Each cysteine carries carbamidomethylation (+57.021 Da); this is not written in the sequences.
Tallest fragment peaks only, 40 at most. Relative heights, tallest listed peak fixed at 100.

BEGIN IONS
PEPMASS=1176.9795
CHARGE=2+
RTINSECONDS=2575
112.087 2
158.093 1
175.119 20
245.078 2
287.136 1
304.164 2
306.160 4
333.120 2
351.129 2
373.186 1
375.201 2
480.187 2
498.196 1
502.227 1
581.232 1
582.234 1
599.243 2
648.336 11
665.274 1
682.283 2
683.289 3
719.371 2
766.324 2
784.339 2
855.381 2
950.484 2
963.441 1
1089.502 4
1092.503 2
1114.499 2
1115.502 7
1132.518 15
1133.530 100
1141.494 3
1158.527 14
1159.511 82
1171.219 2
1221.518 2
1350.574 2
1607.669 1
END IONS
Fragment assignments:
648.336 y_5
719.371 y_6
963.441 y_8
1221.518 y_10
1350.574 y_11
1607.669 y_13
245.078 b_2
Likeliest peptide: EDVGSEEEQEEEDEAPFQEK
Probability correct: 0.90
Modified residues: none
Molecular formula: C96H141N23O46
Precursor error: +1.8 ppm
Matched intensity: 7%
From protein: Nuclear ubiquitous casein and cyclin-dependent kinase substrate 1 (NUCKS1, Q9H1E3)
Organism: Homo sapiens
Order taken from the database: E1-D2, V3-E7, E8-Q9, D13-E14, P16-K20

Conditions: Sample source (organism): Homo sapiens. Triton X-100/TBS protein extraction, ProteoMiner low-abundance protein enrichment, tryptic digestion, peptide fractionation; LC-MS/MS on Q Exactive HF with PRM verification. Sample details: material: liver tissue; method: LC-MS/MS, Q Exactive HF. Acquired with HCD fragmentation.